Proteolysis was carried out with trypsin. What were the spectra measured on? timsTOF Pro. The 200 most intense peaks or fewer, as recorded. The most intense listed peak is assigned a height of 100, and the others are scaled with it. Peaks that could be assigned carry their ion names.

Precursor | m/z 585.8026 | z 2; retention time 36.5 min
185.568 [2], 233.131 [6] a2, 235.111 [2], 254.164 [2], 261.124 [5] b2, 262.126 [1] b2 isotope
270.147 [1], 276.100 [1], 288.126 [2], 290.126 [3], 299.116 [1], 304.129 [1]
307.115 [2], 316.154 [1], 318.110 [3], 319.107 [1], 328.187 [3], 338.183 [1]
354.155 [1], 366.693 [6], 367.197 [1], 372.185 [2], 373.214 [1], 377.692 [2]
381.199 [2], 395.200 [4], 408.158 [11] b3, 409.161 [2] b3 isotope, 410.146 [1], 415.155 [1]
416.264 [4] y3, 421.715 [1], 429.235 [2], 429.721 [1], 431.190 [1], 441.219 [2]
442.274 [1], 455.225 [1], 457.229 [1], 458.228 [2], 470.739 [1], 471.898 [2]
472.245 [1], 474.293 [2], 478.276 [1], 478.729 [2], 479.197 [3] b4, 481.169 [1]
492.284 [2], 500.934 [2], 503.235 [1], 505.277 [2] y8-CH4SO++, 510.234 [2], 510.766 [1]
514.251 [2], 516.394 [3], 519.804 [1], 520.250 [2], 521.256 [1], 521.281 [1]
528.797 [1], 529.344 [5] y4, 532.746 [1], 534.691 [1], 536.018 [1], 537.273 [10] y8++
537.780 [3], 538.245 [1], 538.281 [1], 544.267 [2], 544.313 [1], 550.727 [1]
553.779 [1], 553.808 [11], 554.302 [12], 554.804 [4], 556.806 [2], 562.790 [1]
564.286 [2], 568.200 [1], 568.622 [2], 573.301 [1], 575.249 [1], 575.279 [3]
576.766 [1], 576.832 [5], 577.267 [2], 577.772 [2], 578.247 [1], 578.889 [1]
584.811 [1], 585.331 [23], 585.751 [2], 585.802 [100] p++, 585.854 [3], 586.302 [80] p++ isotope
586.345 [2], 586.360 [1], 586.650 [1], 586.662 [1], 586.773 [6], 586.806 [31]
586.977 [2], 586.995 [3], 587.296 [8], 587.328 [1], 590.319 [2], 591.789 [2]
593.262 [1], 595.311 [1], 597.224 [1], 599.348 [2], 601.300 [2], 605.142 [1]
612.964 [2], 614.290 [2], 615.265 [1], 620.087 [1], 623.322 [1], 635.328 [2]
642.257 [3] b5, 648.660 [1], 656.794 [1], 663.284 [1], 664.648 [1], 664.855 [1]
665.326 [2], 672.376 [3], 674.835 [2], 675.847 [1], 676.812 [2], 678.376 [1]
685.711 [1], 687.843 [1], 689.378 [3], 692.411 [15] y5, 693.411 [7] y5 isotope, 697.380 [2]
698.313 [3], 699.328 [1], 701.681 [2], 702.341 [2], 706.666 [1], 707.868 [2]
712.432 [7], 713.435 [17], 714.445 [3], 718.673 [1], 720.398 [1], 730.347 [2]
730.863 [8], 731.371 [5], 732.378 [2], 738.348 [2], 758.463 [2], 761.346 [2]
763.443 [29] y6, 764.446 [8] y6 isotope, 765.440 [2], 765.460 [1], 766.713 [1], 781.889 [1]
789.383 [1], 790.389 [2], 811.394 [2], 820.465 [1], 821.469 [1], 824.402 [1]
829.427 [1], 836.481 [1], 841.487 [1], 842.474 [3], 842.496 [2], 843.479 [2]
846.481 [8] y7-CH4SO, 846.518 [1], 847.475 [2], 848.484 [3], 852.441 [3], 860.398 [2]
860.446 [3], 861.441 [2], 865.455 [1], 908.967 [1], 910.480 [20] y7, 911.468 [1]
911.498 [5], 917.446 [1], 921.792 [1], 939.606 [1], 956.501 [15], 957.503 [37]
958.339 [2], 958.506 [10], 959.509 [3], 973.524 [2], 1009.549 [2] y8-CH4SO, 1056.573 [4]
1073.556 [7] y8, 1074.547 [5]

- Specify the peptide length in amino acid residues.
  It contains 9 residues.

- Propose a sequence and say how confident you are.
  PYM[+15.9949]AYIQIR - near certain, 99%

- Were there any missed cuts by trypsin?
  No, none.

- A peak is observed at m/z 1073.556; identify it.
  The signal at m/z 1073.556 is annotated y8: the last 8 residues (YMAYIQIR), charge 1+.